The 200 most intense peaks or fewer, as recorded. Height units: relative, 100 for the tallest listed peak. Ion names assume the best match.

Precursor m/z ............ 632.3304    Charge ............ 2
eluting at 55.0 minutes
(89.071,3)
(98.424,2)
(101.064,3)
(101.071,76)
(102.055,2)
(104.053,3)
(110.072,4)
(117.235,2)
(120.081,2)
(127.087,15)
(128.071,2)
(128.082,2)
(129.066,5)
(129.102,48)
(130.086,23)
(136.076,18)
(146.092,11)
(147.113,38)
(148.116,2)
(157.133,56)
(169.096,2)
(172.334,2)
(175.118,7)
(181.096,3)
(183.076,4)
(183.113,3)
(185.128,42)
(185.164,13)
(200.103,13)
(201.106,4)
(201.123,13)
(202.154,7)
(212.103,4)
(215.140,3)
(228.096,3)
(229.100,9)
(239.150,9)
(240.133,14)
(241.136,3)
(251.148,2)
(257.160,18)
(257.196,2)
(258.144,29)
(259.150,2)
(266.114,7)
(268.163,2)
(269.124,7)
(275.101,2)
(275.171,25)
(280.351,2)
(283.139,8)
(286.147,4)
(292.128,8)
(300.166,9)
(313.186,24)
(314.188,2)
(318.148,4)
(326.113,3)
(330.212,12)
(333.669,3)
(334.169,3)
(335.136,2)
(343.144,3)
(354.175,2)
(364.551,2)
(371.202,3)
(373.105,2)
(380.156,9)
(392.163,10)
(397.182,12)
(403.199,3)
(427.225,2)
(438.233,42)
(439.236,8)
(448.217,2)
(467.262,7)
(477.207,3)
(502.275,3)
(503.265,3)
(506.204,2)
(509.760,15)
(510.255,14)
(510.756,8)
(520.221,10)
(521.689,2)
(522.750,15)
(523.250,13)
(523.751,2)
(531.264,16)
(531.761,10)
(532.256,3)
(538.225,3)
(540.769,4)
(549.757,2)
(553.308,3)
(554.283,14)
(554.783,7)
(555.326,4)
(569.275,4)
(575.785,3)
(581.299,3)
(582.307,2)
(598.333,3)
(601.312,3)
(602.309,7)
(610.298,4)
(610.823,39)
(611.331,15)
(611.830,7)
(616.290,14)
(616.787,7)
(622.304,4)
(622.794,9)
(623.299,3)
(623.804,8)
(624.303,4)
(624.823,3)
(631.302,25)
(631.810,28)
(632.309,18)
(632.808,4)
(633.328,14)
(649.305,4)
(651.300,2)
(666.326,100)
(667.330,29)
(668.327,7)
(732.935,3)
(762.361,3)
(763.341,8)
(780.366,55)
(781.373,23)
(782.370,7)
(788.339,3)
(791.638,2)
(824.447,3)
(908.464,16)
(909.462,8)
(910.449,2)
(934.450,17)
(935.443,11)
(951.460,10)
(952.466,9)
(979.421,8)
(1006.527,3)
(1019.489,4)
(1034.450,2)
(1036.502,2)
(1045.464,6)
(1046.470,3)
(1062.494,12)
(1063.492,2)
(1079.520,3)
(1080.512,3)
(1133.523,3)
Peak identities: 147.113 = y1 | 275.171 = y2 | 438.233 = y3 | 569.275 = y4 | 666.326 = y5 | 333.669 = y5^2 | 780.366 = y6 | 951.460 = y7 | 1079.520 = y8 | 575.785 = y9^2 | 185.128 = b2 | 313.186 = b3 | 598.333 = b5 | 129.102 = y1-18 | 130.086 = y1-17 | 257.160 = y2-18 | 258.144 = y2-17 | 649.305 = y5-17 | 763.341 = y6-17 | 934.450 = y7-17 | 1062.494 = y8-17 | 1133.523 = y9-17 | 467.262 = b4-17 | 581.299 = b5-17 | 157.133 = a2 | 200.103 = AQ internal | 201.106 = PM-28 internal | 212.103 = NP internal | 229.100 = PM internal | 292.128 = YQ internal | 300.166 = QK(+43.01) internal | 343.144 = NPM internal | 371.202 = AQK(+43.01) internal | 392.163 = PMY internal | 506.204 = NPMY internal | 520.221 = PMYQ internal | 101.071 = Imm-Q | 104.053 = Imm-M | 136.076 = Imm-Y | 148.116 = y1 13C | 259.150 = y2-17 13C | 314.188 = b3 13C | 439.236 = y3 13C | 582.307 = b5-17 13C | 667.330 = y5 13C | 668.327 = y5 13C2 | 781.373 = y6 13C | 782.370 = y6 13C2 | 952.466 = y7 13C | 1063.492 = y8-17 13C
ID: LAQK(+43.01)NPMYQK
Confidence: 0.60
Alternative assignments: (+43.01)-LAQKNPMYQK 0.40
Localization is not certain.
Source protein: Splicing factor, proline- and glutamine-rich (SFPQ, P23246)
Protein positions: 463-472
Species: Homo sapiens

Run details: This one is from Homo sapiens. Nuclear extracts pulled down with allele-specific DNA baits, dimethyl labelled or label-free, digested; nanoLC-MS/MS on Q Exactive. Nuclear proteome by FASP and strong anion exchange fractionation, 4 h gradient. Experimental condition: strain: LoVo. The peptides come from proteins digested with trypsin. Fragmentation | HCD.